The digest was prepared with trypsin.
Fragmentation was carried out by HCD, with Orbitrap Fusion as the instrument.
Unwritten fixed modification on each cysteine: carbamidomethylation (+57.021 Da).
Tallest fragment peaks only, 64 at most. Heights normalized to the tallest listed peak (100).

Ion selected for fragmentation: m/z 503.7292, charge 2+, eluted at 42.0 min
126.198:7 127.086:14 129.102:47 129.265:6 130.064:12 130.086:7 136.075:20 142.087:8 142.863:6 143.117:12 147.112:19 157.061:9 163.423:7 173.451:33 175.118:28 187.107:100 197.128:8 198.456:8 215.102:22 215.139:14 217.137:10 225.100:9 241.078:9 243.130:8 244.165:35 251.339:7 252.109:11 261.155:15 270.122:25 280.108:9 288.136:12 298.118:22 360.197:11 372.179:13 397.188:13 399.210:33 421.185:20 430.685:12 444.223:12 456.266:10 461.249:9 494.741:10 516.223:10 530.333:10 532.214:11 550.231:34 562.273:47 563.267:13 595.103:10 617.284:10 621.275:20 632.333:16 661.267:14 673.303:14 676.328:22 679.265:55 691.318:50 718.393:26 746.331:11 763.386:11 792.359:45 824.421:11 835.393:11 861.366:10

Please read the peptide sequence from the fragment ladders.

The precursor has m/z 503.7292 and charge 2+, which gives a neutral mass of 1005.444 Da.

From the C-terminus, the y series, with water plus one proton (19.018) as its origin:
y1 147.112: +128.094 = K
y2 261.155: +114.043 = N
y3 421.185: +160.030 = C(+57.02)
y4 550.231: +129.046 = E
y5 679.265: +129.034 = E
y6 792.359: +113.094 = L/I
Going from the last y ion to the whole peptide (MH+): 214.09 = perhaps D + V (order unknown)

Reading, N- to C-terminus: {214.09}LEECNK (unresolved stretches are given as masses). I and L are not distinguished.

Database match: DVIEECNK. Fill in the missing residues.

Gap 214.09 -> DV (214.095)
Its calculated mass is 1005.444 Da, and the precursor gives 1005.444.

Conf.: confident
Ion assignments: 129.10 y1-H2O, 130.09 y1-NH3, 147.11 y1, 187.11 a2, 215.10 b2, 261.16 y2, 421.19 y3, 532.21 y4-H2O, 550.23 y4, 661.27 y5-H2O, 679.27 y5, 792.36 y6